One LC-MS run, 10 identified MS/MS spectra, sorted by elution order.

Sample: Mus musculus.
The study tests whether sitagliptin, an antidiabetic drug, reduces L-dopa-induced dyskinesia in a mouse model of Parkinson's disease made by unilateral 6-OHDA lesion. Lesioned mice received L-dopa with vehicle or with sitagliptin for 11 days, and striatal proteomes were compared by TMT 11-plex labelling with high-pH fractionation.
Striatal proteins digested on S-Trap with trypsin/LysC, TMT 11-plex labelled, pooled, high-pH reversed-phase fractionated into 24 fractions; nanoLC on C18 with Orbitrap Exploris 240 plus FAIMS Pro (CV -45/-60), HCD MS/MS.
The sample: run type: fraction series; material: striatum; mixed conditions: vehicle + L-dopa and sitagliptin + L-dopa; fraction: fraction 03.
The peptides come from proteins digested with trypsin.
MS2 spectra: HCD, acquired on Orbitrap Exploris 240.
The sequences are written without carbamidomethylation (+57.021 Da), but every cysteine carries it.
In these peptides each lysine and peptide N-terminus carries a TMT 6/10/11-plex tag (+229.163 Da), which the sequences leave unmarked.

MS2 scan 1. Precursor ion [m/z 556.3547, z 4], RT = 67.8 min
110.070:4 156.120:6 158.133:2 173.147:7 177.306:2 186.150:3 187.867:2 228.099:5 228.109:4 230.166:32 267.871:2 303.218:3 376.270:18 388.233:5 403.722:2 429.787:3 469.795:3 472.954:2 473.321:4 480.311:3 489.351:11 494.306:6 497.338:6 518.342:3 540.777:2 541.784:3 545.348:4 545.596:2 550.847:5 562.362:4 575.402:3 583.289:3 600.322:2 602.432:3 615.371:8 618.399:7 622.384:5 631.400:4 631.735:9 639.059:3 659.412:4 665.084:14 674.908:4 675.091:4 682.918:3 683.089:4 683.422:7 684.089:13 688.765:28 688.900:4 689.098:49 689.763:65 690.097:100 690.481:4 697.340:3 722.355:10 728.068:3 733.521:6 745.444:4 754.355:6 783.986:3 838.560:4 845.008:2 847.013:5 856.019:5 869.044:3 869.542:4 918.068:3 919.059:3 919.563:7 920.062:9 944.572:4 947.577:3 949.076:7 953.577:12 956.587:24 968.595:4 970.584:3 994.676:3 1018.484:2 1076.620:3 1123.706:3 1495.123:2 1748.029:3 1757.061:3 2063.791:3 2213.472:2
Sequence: TGLKELEFLKK
Match confidence: 0.90
Peak assignments: 230.17 = cleaved tag, 303.22 = a1, 376.27 = y1, 388.23 = b2, 429.79 = b4²⁺, 473.32 = a3, 494.31 = b5²⁺, 497.34 = y4²⁺, 550.85 = b6²⁺, 615.37 = b7²⁺, 618.40 = y6²⁺, 631.40 = y10³⁺, 682.92 = y7²⁺, 688.90 = b8²⁺, 733.52 = y2, 745.44 = b9²⁺, 970.58 = b5-NH3

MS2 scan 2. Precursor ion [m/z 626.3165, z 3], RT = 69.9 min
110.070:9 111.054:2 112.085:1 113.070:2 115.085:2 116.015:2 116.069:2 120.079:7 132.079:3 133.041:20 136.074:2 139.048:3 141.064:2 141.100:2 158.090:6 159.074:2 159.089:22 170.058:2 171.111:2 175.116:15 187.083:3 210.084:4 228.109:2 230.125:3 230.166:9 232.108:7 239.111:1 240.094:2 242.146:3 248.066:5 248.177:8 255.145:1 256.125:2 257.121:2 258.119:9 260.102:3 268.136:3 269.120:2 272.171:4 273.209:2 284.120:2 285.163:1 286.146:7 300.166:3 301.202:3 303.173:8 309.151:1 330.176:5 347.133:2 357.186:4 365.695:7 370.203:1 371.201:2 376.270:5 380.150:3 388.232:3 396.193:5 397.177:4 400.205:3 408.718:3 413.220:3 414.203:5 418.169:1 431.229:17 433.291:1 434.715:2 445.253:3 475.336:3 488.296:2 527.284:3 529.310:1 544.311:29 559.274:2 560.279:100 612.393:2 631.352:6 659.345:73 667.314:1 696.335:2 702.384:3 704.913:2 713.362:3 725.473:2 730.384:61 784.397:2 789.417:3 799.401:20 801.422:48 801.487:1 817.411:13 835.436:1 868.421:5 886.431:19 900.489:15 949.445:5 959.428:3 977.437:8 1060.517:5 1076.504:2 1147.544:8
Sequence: ASGDVASCVAWLQQR
Match confidence: 0.99
Peak assignments: 112.09 = immonium R-NH3, 133.04 = immonium C(cam), 141.06 = internal-AS-H2O, 158.09 = y1-NH3, 159.07 = internal-AS, 159.09 = immonium W, 171.11 = internal-VA, 175.12 = y1, 230.13 = internal-AW-CO, 230.17 = cleaved tag, 232.11 = internal-CV-CO, 242.15 = internal-LQ, 248.07 = internal-SC, 257.12 = internal-QQ, 258.12 = internal-AW, 260.10 = internal-CV, 272.17 = internal-WL-CO, 273.21 = a1, 285.16 = y2-H2O, 286.15 = y2-NH3, 300.17 = internal-WL, 301.20 = b1, 303.17 = y2, 347.13 = internal-SCV, 357.19 = y5-NH3²⁺, 365.70 = y5²⁺, 370.20 = internal-LQQ, 371.20 = internal-AWL, 388.23 = b2, 413.22 = y3-H2O, 414.20 = y3-NH3, 418.17 = internal-VASC, 431.23 = y3, 445.25 = b3, 527.28 = y4-NH3, 544.31 = y4, 560.28 = b4, 631.35 = a5, 659.35 = b5, 702.38 = a6, 713.36 = y5-NH3, 730.38 = b6, 784.40 = y6-NH3, 789.42 = a7, 799.40 = b7-H2O, 801.42 = y6, 817.41 = b7, 900.49 = y7, 949.45 = a8, 959.43 = b8-H2O, 977.44 = b8, 1060.52 = y8, 1076.50 = b9, 1147.54 = b10

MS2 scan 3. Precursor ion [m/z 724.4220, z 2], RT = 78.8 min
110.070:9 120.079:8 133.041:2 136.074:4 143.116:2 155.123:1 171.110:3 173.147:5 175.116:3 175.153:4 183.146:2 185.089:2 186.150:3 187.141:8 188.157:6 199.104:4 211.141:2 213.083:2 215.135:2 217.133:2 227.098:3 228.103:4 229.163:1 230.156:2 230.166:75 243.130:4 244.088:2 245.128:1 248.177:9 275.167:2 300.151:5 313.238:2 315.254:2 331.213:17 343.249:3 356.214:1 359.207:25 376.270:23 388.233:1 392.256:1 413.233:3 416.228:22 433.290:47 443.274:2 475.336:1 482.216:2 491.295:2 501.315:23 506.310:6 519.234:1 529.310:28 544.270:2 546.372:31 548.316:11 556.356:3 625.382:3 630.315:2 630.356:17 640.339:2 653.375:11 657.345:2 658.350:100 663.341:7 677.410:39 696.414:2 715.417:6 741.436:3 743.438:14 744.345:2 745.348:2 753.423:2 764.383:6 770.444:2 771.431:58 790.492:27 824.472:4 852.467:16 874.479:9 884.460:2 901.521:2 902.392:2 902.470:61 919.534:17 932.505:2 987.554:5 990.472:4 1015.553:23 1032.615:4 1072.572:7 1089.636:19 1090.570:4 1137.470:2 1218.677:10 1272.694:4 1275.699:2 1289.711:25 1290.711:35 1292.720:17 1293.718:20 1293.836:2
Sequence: EGLEIMIGK
Match confidence: 0.99
Peak assignments: 143.12 = internal-GL-CO, 171.11 = internal-GL, 215.14 = internal-LE-CO, 217.13 = internal-IM-CO, 230.17 = cleaved tag, 243.13 = internal-LE, 245.13 = internal-IM, 300.15 = internal-GLE, 331.21 = a1, 356.21 = internal-LEI, 359.21 = b1, 376.27 = y1, 388.23 = a2, 413.23 = internal-GLEI, 416.23 = b2, 433.29 = y2, 501.32 = a3, 529.31 = b3, 546.37 = y3, 630.36 = a4, 640.34 = b4-H2O, 658.35 = b4, 677.41 = y4, 715.42 = precursor-H2O²⁺, 743.44 = a5, 753.42 = b5-H2O, 771.43 = b5, 790.49 = y5, 874.48 = a6, 884.46 = b6-H2O, 901.52 = y6-H2O, 902.47 = b6, 919.53 = y6, 987.55 = a7, 1015.55 = b7, 1032.62 = y7, 1072.57 = b8, 1089.64 = y8

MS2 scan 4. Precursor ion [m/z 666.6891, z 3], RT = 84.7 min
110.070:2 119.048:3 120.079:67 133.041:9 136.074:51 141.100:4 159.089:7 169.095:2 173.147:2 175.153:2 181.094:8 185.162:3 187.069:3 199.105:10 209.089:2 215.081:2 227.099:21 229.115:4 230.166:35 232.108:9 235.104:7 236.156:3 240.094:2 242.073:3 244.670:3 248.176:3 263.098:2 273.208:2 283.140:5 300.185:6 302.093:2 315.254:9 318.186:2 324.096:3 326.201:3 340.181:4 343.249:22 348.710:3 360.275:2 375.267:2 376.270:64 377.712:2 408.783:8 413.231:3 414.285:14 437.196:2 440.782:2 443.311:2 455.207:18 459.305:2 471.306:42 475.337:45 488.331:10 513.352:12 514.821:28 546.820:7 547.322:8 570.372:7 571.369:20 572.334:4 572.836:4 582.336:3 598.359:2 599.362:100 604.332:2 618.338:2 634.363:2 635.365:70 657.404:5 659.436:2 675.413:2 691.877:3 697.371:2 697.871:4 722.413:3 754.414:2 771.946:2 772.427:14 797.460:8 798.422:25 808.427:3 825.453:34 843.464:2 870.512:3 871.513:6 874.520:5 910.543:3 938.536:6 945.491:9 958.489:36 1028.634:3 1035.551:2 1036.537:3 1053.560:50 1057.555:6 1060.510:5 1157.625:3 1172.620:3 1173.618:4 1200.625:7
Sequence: IQQPELDFYCVK
Match confidence: 0.99
Peak assignments: 120.08 = immonium F, 133.04 = immonium C(cam), 136.07 = immonium Y, 199.11 = internal-PE-CO, 209.09 = internal-PE-H2O, 227.10 = internal-PE, 229.12 = internal-LD, 230.17 = cleaved tag, 235.10 = internal-DF-CO, 263.10 = internal-DF, 315.25 = a1, 318.19 = y3²⁺, 324.10 = internal-YC, 340.18 = internal-PEL, 343.25 = b1, 376.27 = y1, 443.31 = a2, 455.21 = internal-PELD, 471.31 = b2, 475.34 = y2, 571.37 = a3, 582.34 = b3-NH3, 599.36 = b3, 618.34 = y3-NH3, 635.37 = y3, 797.46 = a5, 798.42 = y4, 808.43 = b5-NH3, 825.45 = b5, 910.54 = a6, 938.54 = b6, 945.49 = y5, 1035.55 = b7-H2O, 1036.54 = b7-NH3, 1053.56 = b7, 1060.51 = y6, 1200.63 = b8

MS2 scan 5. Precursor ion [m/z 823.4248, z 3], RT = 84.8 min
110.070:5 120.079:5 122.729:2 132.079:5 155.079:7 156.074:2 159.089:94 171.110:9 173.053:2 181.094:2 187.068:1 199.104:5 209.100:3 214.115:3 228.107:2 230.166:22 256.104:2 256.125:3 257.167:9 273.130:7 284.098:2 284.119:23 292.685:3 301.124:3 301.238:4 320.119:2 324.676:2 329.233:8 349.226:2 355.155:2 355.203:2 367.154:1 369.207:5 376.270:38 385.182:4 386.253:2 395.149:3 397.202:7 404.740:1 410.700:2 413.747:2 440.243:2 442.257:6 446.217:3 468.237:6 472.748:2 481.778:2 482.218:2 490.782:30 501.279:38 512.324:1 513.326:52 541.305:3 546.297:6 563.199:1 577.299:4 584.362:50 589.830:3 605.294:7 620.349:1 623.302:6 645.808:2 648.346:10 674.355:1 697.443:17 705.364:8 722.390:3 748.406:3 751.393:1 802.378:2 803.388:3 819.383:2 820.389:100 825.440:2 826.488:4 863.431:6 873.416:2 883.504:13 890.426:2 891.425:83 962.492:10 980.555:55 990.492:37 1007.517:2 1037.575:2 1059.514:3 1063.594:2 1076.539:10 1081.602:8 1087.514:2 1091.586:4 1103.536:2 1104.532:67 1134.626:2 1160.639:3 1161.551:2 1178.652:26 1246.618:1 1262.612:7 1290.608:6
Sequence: VGDFGDAVNWPTPGEIAHK
Match confidence: 0.99
Peak assignments: 110.07 = immonium H, 120.08 = immonium F, 155.08 = internal-PG, 159.09 = immonium W, 171.11 = internal-AV, 173.05 = internal-GD, 181.09 = internal-PT-H2O, 187.07 = internal-DA, 199.10 = internal-PT, 209.10 = internal-AH, 214.12 = internal-VN, 230.17 = cleaved tag, 256.13 = internal-TPG, 257.17 = y2²⁺, 273.13 = internal-NW-CO, 284.12 = internal-PGE, 292.69 = y3²⁺, 301.12 = internal-NW, 301.24 = a1, 320.12 = internal-GDF, 329.23 = b1, 349.23 = y4²⁺, 376.27 = y1, 385.18 = internal-WPT, 386.25 = b2, 397.20 = internal-PGEI, 404.74 = y5-H2O²⁺, 413.75 = y5²⁺, 442.26 = y6²⁺, 468.24 = internal-PGEIA, 481.78 = y7-H2O²⁺, 482.22 = internal-PTPGE, 490.78 = y7²⁺, 501.28 = b3, 513.33 = y2, 541.31 = y8²⁺, 584.36 = y3, 589.83 = y9²⁺, 605.29 = internal-PGEIAH, 620.35 = a4, 648.35 = b4, 674.36 = y10-NH3²⁺, 697.44 = y4, 705.36 = b5, 802.38 = b6-H2O, 820.39 = b6, 826.49 = y5, 863.43 = a7, 873.42 = b7-H2O, 883.50 = y6, 891.43 = b7, 962.49 = a8, 980.56 = y7, 990.49 = b8, 1063.59 = y8-H2O, 1076.54 = a9, 1081.60 = y8, 1087.51 = b9-NH3, 1104.53 = b9, 1160.64 = y9-H2O, 1178.65 = y9, 1262.61 = a10, 1290.61 = b10

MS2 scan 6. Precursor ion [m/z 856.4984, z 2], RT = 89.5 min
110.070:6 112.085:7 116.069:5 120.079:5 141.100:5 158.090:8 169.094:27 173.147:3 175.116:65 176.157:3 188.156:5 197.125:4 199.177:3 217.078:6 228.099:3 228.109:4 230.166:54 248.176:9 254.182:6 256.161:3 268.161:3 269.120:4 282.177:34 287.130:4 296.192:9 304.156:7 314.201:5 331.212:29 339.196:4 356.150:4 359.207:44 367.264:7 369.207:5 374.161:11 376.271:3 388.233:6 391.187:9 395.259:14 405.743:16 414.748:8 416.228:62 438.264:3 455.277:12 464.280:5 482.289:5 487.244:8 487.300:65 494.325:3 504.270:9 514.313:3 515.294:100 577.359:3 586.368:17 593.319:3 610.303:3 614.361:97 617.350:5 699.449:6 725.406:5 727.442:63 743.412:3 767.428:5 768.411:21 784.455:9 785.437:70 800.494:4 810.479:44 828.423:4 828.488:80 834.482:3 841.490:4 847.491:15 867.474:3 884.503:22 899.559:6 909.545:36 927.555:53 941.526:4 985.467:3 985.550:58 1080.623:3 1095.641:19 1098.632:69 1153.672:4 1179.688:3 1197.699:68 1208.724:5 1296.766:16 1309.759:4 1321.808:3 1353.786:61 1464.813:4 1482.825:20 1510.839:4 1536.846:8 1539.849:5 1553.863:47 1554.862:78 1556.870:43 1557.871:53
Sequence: EGVVITVPAIISER
Match confidence: 0.99
Peak assignments: 112.09 = immonium R-NH3, 141.10 = internal-PA-CO, 158.09 = y1-NH3, 169.09 = internal-PA, 175.12 = y1, 197.13 = internal-VP, 217.08 = internal-SE, 230.17 = cleaved tag, 256.16 = internal-GVV, 268.16 = internal-VPA, 282.18 = internal-PAI, 287.13 = y2-NH3, 296.19 = internal-VIT-H2O, 304.16 = y2, 314.20 = internal-VIT, 331.21 = a1, 359.21 = b1, 369.21 = internal-TVPA, 374.16 = y3-NH3, 388.23 = a2, 391.19 = y3, 395.26 = internal-PAII, 416.23 = b2, 482.29 = internal-PAIIS, 487.24 = y4-NH3, 487.30 = a3, 504.27 = y4, 515.29 = b3, 586.37 = a4, 614.36 = b4, 617.35 = y5, 699.45 = a5, 727.44 = b5, 767.43 = y7-H2O, 768.41 = y7-NH3, 785.44 = y7, 800.49 = a6, 810.48 = b6-H2O, 828.49 = b6, 847.49 = precursor-H2O²⁺, 867.47 = y8-NH3, 884.50 = y8, 899.56 = a7, 909.55 = b7-H2O, 927.56 = b7, 985.55 = y9, 1080.62 = y10-H2O, 1095.64 = b9, 1098.63 = y10, 1179.69 = y11-H2O, 1197.70 = y11, 1208.72 = b10, 1296.77 = y12, 1321.81 = b11, 1353.79 = y13

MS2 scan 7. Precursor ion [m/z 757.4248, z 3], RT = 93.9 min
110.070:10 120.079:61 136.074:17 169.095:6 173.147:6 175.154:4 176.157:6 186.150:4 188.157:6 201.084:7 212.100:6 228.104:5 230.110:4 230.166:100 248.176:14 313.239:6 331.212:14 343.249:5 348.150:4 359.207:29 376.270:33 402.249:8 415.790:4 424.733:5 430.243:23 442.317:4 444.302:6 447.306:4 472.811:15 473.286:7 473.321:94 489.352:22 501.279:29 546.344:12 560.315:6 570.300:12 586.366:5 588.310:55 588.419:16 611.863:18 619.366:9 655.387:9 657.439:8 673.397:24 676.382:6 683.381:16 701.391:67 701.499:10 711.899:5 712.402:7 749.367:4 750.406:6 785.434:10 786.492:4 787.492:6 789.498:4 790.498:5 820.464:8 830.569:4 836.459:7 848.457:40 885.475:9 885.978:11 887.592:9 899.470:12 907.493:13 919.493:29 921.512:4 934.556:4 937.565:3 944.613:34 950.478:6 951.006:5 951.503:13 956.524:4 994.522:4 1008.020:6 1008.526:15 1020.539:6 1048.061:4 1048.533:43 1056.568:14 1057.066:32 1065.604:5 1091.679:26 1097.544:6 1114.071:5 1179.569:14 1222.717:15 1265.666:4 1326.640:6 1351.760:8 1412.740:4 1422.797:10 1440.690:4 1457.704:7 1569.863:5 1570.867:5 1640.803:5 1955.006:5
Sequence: EAASLFAEMFGGKPK
Match confidence: 0.99
Peak assignments: 120.08 = immonium F, 201.08 = internal-AE, 212.10 = internal-AAS-H2O, 230.11 = internal-AAS, 230.17 = cleaved tag, 331.21 = a1, 348.15 = internal-FAE, 359.21 = b1, 376.27 = y1, 402.25 = a2, 415.79 = y3²⁺, 430.24 = b2, 444.30 = y4²⁺, 472.81 = y5²⁺, 473.29 = a3, 473.32 = y2, 501.28 = b3, 546.34 = y6²⁺, 560.32 = a4, 570.30 = b4-H2O, 588.31 = b4, 611.86 = y7²⁺, 619.37 = internal-FGGK, 673.40 = a5, 676.38 = y8²⁺, 683.38 = b5-H2O, 701.39 = b5, 711.90 = y9²⁺, 712.40 = y9²⁺ iso1, 785.43 = y10²⁺, 820.46 = a6, 830.57 = y3, 848.46 = b6, 887.59 = y4, 899.47 = b13²⁺, 919.49 = b7, 944.61 = y5, 956.52 = y14²⁺, 1020.54 = a8, 1048.53 = b8, 1091.68 = y6, 1179.57 = b9, 1222.72 = y7, 1326.64 = b10, 1351.76 = y8, 1422.80 = y9, 1440.69 = b12, 1569.86 = y10, 1570.87 = y10 iso1

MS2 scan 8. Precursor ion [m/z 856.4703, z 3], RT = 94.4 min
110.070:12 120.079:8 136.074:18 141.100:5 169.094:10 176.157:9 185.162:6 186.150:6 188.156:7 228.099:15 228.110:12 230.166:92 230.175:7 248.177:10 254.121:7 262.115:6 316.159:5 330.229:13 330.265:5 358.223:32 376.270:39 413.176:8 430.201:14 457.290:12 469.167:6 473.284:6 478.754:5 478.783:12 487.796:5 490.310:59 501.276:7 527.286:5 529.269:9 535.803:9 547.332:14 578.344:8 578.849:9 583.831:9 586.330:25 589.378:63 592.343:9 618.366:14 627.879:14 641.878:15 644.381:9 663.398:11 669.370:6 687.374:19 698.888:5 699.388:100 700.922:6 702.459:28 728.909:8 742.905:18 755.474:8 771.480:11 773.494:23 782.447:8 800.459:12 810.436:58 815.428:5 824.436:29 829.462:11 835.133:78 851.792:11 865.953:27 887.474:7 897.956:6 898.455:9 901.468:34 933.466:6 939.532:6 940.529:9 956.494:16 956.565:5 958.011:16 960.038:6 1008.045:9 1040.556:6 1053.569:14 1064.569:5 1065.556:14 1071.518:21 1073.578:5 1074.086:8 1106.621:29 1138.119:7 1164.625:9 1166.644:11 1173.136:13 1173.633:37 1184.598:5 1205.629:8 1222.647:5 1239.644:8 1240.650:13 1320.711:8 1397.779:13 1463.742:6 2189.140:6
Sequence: QVETIRNLVDSYM[Oxidation]AIVNK
Match confidence: 0.99
Peak assignments: 136.07 = immonium Y, 230.17 = cleaved tag, 330.23 = a1, 358.22 = b1, 376.27 = y1, 457.29 = b2, 469.17 = internal-SYM[Oxidation]A, 473.28 = y2-NH3, 478.78 = b6²⁺, 490.31 = y2, 527.29 = b7-NH3²⁺, 535.80 = b7²⁺, 583.83 = b8-NH3²⁺, 586.33 = b3, 589.38 = y3, 592.34 = b8²⁺, 641.88 = b9²⁺, 669.37 = b4-H2O, 687.37 = b4, 699.39 = b10²⁺, 702.46 = y4, 742.91 = b11²⁺, 773.49 = y5, 782.45 = b5-H2O, 800.46 = b5, 815.43 = b12-H2O²⁺, 824.44 = b12²⁺, 835.13 = precursor-CH4SO³⁺, 897.96 = b13²⁺, 898.46 = b13²⁺ iso1, 933.47 = b14²⁺, 939.53 = b6-NH3, 956.57 = b6, 1053.57 = b7-NH3, 1106.62 = y8-CH4SO, 1166.64 = b8-NH3, 1320.71 = y10-CH4SO, 1397.78 = b10

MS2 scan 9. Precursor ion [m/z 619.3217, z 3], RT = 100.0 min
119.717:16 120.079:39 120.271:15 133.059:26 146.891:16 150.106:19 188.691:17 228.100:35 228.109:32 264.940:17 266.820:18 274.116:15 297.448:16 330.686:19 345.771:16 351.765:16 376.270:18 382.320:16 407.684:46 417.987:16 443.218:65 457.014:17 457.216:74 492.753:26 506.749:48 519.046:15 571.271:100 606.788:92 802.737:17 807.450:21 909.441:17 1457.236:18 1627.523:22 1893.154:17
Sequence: EHM[Oxidation]GNVVEALIALTN
Match confidence: 0.90
Peak assignments: 133.06 = y1, 407.68 = b5²⁺, 457.22 = b6²⁺, 506.75 = b7²⁺, 571.27 = b8²⁺, 606.79 = b9²⁺

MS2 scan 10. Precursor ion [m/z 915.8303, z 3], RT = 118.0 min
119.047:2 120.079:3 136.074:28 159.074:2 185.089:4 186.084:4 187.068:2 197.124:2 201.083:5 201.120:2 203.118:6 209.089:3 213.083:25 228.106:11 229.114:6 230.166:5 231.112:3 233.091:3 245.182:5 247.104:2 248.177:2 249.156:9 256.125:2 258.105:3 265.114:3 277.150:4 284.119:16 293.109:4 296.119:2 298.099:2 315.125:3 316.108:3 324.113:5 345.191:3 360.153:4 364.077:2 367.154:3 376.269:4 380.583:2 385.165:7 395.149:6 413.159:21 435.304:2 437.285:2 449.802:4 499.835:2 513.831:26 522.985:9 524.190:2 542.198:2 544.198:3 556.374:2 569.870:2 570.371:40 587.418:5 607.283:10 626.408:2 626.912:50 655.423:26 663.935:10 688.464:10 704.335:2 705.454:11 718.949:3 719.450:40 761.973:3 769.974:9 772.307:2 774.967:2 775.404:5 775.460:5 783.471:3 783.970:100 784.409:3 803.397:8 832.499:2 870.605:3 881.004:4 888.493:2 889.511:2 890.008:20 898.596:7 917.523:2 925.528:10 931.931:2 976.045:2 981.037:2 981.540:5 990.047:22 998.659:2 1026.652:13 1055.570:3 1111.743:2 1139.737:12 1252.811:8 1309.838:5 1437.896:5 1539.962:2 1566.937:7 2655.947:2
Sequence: KTPIQILGQEPDAEMVEYLI
Match confidence: 0.99
Peak assignments: 136.07 = immonium Y, 159.07 = internal-DA-CO, 185.09 = internal-PD-CO, 186.08 = internal-GQ, 187.07 = internal-DA, 201.08 = internal-AE, 201.12 = internal-VE-CO, 203.12 = internal-MV-CO, 213.08 = internal-PD, 229.11 = internal-VE, 230.17 = cleaved tag, 231.11 = internal-MV, 245.18 = y2, 249.16 = internal-YL-CO, 258.11 = internal-QE, 265.11 = internal-EY-CO, 277.15 = internal-YL, 284.12 = internal-PDA, 293.11 = internal-EY, 298.10 = internal-DAE-H2O, 315.13 = internal-GQE, 316.11 = internal-DAE, 360.15 = internal-EMV, 413.16 = internal-EPDA, 449.80 = b4²⁺, 513.83 = b5²⁺, 544.20 = internal-PDAEM, 570.37 = b6²⁺, 587.42 = b1, 626.91 = b7²⁺, 655.42 = b8²⁺, 688.46 = b2, 719.45 = b9²⁺, 774.97 = b10-H2O²⁺, 775.46 = b10-NH3²⁺, 783.97 = b10²⁺, 832.50 = b11²⁺, 870.61 = a4, 881.00 = b12-H2O²⁺, 890.01 = b12²⁺, 898.60 = b4, 925.53 = b13²⁺, 981.04 = b14-H2O²⁺, 981.54 = b14-NH3²⁺, 990.05 = b14²⁺, 998.66 = a5, 1026.65 = b5, 1055.57 = b15²⁺, 1111.74 = a6, 1139.74 = b6, 1252.81 = b7, 1309.84 = b8, 1437.90 = b9, 1566.94 = b10